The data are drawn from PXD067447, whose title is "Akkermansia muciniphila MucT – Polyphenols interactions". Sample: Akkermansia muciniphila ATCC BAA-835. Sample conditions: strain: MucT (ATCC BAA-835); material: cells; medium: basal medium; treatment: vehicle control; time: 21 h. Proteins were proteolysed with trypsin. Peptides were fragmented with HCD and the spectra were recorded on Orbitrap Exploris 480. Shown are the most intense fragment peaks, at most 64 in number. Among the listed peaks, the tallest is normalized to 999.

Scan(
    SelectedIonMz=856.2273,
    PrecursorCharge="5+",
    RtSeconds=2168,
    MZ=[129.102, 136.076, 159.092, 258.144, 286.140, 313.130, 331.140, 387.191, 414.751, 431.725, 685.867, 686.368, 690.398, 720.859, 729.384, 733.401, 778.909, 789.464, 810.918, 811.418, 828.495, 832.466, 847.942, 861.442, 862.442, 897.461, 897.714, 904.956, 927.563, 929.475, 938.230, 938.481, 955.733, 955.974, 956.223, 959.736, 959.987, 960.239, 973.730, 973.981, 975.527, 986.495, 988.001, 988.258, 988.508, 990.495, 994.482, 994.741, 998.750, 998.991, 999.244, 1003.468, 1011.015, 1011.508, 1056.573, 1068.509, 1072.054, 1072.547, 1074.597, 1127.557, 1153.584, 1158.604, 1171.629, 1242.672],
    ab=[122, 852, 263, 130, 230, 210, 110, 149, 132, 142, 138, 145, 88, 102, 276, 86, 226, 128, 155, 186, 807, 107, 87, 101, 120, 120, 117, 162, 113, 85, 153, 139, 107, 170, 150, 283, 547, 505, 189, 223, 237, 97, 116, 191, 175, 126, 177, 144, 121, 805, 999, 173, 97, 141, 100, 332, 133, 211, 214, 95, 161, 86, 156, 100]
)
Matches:
#1 DGITATFRIVPVSGVEHAEYYYSTYSGAADEVPVNDKKK: 0.90
PTMs: none | Chemical formula: C192H290N48O63 | Calculated mass: 4276.0964 Da | Share of listed intensity explained: 41% | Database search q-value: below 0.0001 | Source protein: Carbamoyl phosphate synthase large chain (carB, B2UPH5) | Residues: 516-554
Fragment assignments: y7 (828.50), y7++ (414.75), y8 (927.56), y11 (1242.67), y13++ (685.87), y14++ (729.38), y15++ (810.92), y16++ (861.44), y17++ (904.96), y18++ (986.50), y29+++ (1068.51), b3 (286.14), b4 (387.19), b8 (862.44), b8++ (431.73), b9 (975.53), b10 (1074.60), b20++ (1072.05), b21++ (1153.58), y1-H2O (129.10), a3 (258.14), immonium Y (136.08), y13++ isotope (686.37), y15++ isotope (811.42), b20++ isotope (1072.55)